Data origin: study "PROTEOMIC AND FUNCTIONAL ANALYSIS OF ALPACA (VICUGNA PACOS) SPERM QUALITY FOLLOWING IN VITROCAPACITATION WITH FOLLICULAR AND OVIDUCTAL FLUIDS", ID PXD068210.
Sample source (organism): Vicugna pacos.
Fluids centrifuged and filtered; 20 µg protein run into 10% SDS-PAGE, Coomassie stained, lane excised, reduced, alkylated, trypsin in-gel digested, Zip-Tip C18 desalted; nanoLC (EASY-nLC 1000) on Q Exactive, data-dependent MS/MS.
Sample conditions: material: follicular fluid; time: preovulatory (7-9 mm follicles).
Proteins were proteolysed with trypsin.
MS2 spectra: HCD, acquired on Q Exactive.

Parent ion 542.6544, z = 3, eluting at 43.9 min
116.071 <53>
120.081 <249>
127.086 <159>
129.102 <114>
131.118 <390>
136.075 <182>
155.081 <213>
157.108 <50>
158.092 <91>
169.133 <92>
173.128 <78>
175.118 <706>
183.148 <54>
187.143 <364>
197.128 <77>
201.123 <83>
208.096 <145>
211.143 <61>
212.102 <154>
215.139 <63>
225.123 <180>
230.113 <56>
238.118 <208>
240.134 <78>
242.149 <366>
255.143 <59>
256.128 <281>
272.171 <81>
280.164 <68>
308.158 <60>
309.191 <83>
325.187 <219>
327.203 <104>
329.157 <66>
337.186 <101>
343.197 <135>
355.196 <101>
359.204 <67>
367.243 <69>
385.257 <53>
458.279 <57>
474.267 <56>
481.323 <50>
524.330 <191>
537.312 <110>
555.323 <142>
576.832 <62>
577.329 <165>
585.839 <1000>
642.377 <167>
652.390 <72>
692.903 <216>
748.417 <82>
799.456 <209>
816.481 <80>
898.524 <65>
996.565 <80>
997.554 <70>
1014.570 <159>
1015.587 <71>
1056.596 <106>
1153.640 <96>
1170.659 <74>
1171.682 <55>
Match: LQTLPGTVFQPLRR (confident, 99%)
Modified residues: none; Error: +0.0 ppm; Explained intensity: 72%; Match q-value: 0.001; Source protein: Carboxypeptidase N subunit 2 (CPN2, A0ABM5DDR9); Protein positions: 157-170; Protein's organism: Vicugna pacos; Measured neutral mass: 1624.941 Da; Residues whose order the peaks leave open: L1-Q2, G6-T7, F9-R13
Assignments:
116.071 <53> unassigned
120.081 <249> imm(F)
127.086 <159> int. PG-28
129.102 <114> unassigned
131.118 <390> unassigned
136.075 <182> unassigned
155.081 <213> int. PG
157.108 <50> y1-18
158.092 <91> y1-17
169.133 <92> unassigned
173.128 <78> int. TV-28
175.118 <706> y1
183.148 <54> int. LP-28
187.143 <364> int. TL-28
197.128 <77> int. TL-18
201.123 <83> int. TV
208.096 <145> unassigned
211.143 <61> int. LP
212.102 <154> int. QT-18
215.139 <63> int. TL
225.123 <180> b2-17
230.113 <56> int. QT
238.118 <208> int. PGT-18
240.134 <78> unassigned
242.149 <366> b2
255.143 <59> unassigned
256.128 <281> int. PGT
272.171 <81> unassigned
280.164 <68> unassigned
308.158 <60> unassigned
309.191 <83> unassigned
325.187 <219> b3-18
327.203 <104> unassigned
329.157 <66> unassigned
337.186 <101> unassigned
343.197 <135> b3
355.196 <101> int. PGTV
359.204 <67> unassigned
367.243 <69> int. PLR
385.257 <53> unassigned
458.279 <57> y7(2+)
474.267 <56> unassigned
481.323 <50> unassigned
524.330 <191> y4-17
537.312 <110> y9(2+)
555.323 <142> unassigned
576.832 <62> y10-18(2+)
577.329 <165> y10-17(2+)
585.839 <1000> y10(2+)
642.377 <167> y11(2+)
652.390 <72> y5-17
692.903 <216> y12(2+)
748.417 <82> y13-17(2+)
799.456 <209> y6-17
816.481 <80> y6
898.524 <65> y7-17
996.565 <80> unassigned
997.554 <70> unassigned
1014.570 <159> unassigned
1015.587 <71> unassigned
1056.596 <106> y9-17
1153.640 <96> y10-17
1170.659 <74> unassigned
1171.682 <55> unassigned